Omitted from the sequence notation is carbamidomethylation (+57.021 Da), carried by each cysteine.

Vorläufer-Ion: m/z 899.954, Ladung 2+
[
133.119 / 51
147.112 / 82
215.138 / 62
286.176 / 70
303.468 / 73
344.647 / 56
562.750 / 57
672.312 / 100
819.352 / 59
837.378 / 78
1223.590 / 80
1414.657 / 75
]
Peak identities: 147.112 (y1), 672.312 (y12++), 1414.657 (y13), 215.138 (b2), 286.176 (b3), 1223.590 (b12)
Sequence: TIAVAHAEDSEVMQAVK (probable, 90%)
Formula: C76H127N21O27S | Matched intensity: 56% | Cleavages seen: 6 of 16 | Protein: Phosphate butyryltransferase (BATR1942_10350, A0ABM5LYY8) | Location: 17-33 | Taxon: Bacillus atrophaeus | Measured neutral mass: 1797.893 Da | Stretches of unproven order: T1-I2, H6-V12, M13-V16

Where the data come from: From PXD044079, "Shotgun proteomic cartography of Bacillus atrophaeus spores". Organism of origin: Bacillus atrophaeus ATCC 9372. Recorded for this sample: strain: ATCC 9372; material: spores; extract: SDS-PAGE single band, trypsin digest. The enzyme used for digestion was trypsin. MS/MS acquired on Q Exactive HF.